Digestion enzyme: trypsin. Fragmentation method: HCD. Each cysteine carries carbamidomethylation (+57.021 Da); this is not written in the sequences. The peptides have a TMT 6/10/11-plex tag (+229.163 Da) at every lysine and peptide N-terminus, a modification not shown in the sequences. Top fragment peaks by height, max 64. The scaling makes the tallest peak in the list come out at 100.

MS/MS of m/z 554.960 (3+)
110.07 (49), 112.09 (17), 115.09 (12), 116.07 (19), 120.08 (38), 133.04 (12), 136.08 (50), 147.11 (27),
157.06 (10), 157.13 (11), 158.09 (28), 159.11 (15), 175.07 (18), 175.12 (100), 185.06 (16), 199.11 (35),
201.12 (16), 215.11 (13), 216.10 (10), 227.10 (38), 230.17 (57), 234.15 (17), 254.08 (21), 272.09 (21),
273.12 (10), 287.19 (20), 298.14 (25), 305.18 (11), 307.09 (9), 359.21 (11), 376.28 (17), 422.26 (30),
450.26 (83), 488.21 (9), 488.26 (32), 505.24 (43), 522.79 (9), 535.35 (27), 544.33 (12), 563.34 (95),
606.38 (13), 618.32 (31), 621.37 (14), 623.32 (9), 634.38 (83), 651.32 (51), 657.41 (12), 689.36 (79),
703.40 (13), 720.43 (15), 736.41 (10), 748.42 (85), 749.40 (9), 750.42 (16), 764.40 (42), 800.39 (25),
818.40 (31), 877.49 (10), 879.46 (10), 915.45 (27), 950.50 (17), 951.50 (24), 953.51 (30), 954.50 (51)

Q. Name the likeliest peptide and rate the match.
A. GYLANPEAISQDR (secure)

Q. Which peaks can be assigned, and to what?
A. 175.12: y1; 563.34: b3; 748.42: b5; 450.26: b2; 634.38: b4; 689.36: y6; 230.17: tag ion; 136.08: Imm-Y; 505.24: y4; 227.10: int. PE; 199.11: int. PE-CO; 818.40: y7; 618.32: y5; 422.26: a2; 158.09: y1-NH3; 915.45: y8; 535.35: a3; 800.39: y7-H2O; 298.14: int. PEA; 287.19: b1; 112.09: Imm-R-NH3; 201.12: int. IS; 720.43: a5; 606.38: a4; 216.10: int. SQ; 273.12: y2-NH3; 488.21: y4-NH3

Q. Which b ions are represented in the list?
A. b1, b2, b3, b4 and b5.

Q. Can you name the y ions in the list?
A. y1, y4, y5, y6, y7 and y8.

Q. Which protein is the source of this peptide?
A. Large ribosomal subunit protein uL15m (mRpL15, Q8T9L3), residues 220 to 232.

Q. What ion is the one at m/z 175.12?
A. The m/z 175.12 peak is y1, meaning the last residue (R), charge 1+.